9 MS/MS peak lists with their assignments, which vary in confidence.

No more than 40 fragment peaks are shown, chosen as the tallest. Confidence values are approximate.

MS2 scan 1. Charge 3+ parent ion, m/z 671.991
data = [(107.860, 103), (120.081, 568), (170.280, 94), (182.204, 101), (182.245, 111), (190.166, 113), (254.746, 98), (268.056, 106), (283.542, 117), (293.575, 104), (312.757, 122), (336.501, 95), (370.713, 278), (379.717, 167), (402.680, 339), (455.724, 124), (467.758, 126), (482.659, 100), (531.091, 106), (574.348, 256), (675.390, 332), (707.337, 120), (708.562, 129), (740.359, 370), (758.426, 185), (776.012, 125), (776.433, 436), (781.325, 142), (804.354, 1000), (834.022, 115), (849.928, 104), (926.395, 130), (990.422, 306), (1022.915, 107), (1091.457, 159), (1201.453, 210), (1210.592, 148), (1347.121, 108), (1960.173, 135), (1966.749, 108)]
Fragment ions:
120.08	immonium F
402.68	y6²⁺
574.35	b4
675.39	b5
758.43	b6-H2O
776.43	b6
804.35	y6
990.42	y8
1091.46	y9
1210.59	b10
Interpretation: [+229.1629]-ASSVTTFTGEPNM[+15.9949]C[+71.0371]PR - 0.90

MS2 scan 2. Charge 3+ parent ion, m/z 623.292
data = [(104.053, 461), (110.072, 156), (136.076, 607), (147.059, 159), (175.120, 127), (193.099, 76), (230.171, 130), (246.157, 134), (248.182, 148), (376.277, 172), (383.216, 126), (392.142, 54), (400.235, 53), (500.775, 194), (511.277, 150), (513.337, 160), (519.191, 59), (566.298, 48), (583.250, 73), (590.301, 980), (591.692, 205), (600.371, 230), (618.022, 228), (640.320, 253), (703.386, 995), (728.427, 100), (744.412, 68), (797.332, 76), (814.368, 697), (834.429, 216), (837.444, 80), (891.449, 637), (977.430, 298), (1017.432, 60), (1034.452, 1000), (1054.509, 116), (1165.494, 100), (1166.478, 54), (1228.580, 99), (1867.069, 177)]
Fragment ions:
104.05	immonium M
110.07	immonium H
136.08	immonium Y
175.12	y1
230.17	intact tag
246.16	y2
383.22	y3
511.28	y4
583.25	y9²⁺
590.30	b4
640.32	y5
703.39	b5
797.33	y6-NH3
814.37	y6
834.43	b6
891.45	b7
977.43	y7
1017.43	y8-NH3
1034.45	y8
1054.51	b8
1165.49	y9
Interpretation: [+229.1629]-ASSDLMGYC[+71.0371]EQHAR - 0.99

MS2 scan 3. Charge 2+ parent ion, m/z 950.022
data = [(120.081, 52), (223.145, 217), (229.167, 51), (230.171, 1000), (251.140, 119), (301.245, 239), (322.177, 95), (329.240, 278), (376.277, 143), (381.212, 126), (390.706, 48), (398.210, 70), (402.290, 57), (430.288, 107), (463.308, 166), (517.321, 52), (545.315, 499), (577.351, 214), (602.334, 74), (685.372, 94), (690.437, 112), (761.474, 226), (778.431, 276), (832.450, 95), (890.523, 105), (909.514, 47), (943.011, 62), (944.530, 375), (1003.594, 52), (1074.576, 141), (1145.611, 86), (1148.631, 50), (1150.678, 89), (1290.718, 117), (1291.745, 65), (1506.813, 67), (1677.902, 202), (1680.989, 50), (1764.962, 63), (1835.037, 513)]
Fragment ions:
120.08	immonium F
230.17	intact tag
301.25	a1
329.24	b1
376.28	y1
402.29	a2
430.29	b2
463.31	y2
517.32	a3
545.32	b3
577.35	y3
602.33	b4
685.37	b5-CH4SO
690.44	y4
761.47	y5
890.52	y6
1003.59	y7
1074.58	b8-CH4SO
1145.61	b9-CH4SO
1150.68	y8
1506.81	y12-CH4SO
Interpretation: [+229.1629]-VTDGM[+15.9949]FLEALNSK[+229.1629] - 0.99

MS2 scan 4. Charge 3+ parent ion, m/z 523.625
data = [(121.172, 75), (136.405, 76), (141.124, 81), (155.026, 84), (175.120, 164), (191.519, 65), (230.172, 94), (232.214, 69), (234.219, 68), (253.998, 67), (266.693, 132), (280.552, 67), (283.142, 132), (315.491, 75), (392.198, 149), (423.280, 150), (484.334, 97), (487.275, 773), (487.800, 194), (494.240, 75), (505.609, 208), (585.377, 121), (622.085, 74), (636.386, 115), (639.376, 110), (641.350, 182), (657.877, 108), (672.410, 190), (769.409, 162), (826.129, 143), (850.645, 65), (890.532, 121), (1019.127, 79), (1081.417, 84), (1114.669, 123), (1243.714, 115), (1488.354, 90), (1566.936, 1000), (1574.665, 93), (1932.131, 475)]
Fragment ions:
175.12	y1
230.17	intact tag
283.14	int PGQ
487.28	b3
585.38	y5
641.35	b5
672.41	y6
769.41	b6
Interpretation: [+229.1629]-EGAPGQQSTVLPR - 0.99

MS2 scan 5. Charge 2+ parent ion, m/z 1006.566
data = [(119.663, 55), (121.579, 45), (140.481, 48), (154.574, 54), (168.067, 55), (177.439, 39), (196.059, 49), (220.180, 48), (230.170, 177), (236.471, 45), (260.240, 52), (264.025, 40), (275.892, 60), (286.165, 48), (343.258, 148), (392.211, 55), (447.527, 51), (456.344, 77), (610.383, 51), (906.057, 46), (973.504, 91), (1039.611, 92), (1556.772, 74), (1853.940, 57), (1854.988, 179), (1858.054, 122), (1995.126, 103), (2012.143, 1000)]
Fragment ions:
230.17	intact tag
343.26	b1
456.34	b2
610.38	y3
973.50	y6
1039.61	b8
1556.77	y12
2012.14	precursor
Interpretation: [+229.1629]-IIPGSRADFSEAYK[+229.1629] - 0.90

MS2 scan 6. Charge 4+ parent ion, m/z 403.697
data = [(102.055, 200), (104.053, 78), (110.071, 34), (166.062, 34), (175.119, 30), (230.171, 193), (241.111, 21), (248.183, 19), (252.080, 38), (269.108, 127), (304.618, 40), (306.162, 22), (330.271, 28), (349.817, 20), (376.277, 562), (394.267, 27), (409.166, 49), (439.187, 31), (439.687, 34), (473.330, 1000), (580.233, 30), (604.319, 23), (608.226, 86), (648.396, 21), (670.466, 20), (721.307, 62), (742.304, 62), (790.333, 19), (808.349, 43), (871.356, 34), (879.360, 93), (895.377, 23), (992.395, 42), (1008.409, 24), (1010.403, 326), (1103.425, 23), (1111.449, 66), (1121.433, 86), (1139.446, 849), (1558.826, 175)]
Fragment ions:
102.06	immonium E
104.05	immonium M
230.17	intact tag
376.28	y1
473.33	y2
879.36	b7
992.40	b8-H2O
1010.40	b8
1111.45	a9
1121.43	b9-H2O
1139.45	b9
Interpretation: [+42.0106]-MSRPYDSMEPK[+229.1629] - 0.75; alternatively something else - 0.25

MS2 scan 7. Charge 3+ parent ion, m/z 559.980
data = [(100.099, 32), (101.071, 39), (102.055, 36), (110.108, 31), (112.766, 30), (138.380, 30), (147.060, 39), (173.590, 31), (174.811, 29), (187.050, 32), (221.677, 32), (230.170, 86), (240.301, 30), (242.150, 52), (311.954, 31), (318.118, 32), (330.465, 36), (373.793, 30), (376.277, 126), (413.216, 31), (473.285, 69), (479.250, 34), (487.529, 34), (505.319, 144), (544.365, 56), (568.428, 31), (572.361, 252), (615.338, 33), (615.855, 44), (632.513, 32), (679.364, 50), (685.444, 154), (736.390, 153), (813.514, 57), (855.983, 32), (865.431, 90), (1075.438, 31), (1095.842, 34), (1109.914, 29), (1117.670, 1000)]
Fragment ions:
101.07	immonium Q
102.06	immonium E
230.17	intact tag
376.28	y1
505.32	y2
544.37	a4
572.36	b4
679.36	y3
685.44	b5
736.39	y4
813.51	b6
865.43	y5
Interpretation: [+229.1629]-VGSVLQEGC[+71.0371]EK[+229.1629] - 0.99

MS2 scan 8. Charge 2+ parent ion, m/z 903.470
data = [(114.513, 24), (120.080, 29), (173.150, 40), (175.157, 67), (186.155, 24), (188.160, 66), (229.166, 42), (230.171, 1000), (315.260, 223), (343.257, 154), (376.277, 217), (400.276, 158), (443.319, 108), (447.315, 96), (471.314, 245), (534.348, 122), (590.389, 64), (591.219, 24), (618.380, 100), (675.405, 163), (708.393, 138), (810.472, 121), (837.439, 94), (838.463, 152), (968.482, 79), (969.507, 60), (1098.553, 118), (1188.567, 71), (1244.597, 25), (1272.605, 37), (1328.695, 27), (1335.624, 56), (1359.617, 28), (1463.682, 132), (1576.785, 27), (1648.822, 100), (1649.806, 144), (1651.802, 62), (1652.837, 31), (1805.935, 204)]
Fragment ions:
120.08	immonium F
230.17	intact tag
315.26	a1
343.26	b1
376.28	y1
400.28	b2
443.32	a3
447.32	y2
471.31	b3
534.35	y3
590.39	a4
618.38	b4
675.41	b5
708.39	y4
810.47	a6
837.44	y5
838.46	b6
968.48	y6
969.51	b7
1098.55	b8
1188.57	y8
1244.60	a9
1272.61	b9
1335.62	y9
1359.62	b10
1463.68	y11
1805.94	precursor
Interpretation: [+229.1629]-IGAFGYMEC[+71.0371]SAK[+229.1629] - 0.99

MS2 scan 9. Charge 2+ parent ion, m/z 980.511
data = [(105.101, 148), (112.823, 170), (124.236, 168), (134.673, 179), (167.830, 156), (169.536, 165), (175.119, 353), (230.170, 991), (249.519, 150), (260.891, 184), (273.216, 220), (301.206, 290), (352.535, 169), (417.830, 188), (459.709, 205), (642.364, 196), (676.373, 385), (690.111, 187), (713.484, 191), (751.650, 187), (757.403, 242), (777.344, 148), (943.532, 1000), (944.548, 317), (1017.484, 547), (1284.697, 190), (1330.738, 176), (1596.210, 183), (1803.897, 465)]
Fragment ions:
175.12	y1
230.17	intact tag
301.21	b1
676.37	y6
757.40	b7
943.53	y9
1017.48	b9
Interpretation: [+229.1629]-AGGPSASMEPGIPFSIGR - 0.90

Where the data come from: Source organism: Mus musculus. The study asks how loss of fatty acid 2-hydroxylase (FA2H), the cause of spastic paraplegia 35, changes the protein make-up of central nervous system myelin. Brain myelin from wild-type and FA2H knockout mice aged 6, 13 and 17 months was compared by TMT-labelled quantitative proteomics. Proteins were digested with trypsin. The mass spectrometer was LTQ Orbitrap Velos. Fragment m/z values are singly charged equivalents where a charge could be assigned, and as recorded otherwise.